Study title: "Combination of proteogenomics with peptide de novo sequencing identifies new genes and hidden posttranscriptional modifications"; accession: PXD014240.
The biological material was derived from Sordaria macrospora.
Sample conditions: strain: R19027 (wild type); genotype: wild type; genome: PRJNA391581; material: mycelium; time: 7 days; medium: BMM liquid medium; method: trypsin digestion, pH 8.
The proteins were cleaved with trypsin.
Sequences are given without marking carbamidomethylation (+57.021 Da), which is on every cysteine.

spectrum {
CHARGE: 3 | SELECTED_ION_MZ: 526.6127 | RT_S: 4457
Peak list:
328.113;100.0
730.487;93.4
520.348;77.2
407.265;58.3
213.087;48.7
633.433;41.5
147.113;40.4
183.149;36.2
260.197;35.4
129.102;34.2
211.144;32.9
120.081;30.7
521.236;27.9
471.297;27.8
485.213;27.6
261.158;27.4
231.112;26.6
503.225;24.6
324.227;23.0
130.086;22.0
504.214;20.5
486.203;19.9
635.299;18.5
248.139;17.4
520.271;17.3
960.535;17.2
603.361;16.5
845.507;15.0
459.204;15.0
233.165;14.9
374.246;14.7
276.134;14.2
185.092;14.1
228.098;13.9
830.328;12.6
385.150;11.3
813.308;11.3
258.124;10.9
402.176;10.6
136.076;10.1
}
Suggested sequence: QFSGTPDDPIIFLK
How sure: almost certain
Elemental formula: C74H112N16O22
Theoretical neutral mass: 1576.8137 Da
Bonds covered: 10 of 13
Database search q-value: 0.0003
Species: Sordaria macrospora
Cleavage: one end was not made by the enzyme
Order not fixed by the main ion series: Q1-F2, S3-T5
Interpreted peaks: immonium F = 120.081; y1-H2O+ = 129.102; y1-NH3+ = 130.086; y1+ = 147.113; int(PI-CO) = 183.149; int(PD-CO) = 185.092; int(PI) = 211.144; int(PD) = 213.087; int(IF-CO) = 233.165; a2+ = 248.139; b2-H2O+ = 258.124; y2+ = 260.197; int(IF) = 261.158; b2+ = 276.134; int(PII) = 324.227; int(PDD) = 328.113; int(IIF) = 374.246; b4-H2O+ = 402.176; y3+ = 407.265; int(PIIF) = 471.297; b5-H2O+ = 503.225; y4+ = 520.348; b5+ = 521.236; y5+ = 633.433; y6+ = 730.487; b8-H2O+ = 830.328; y7+ = 845.507; y8+ = 960.535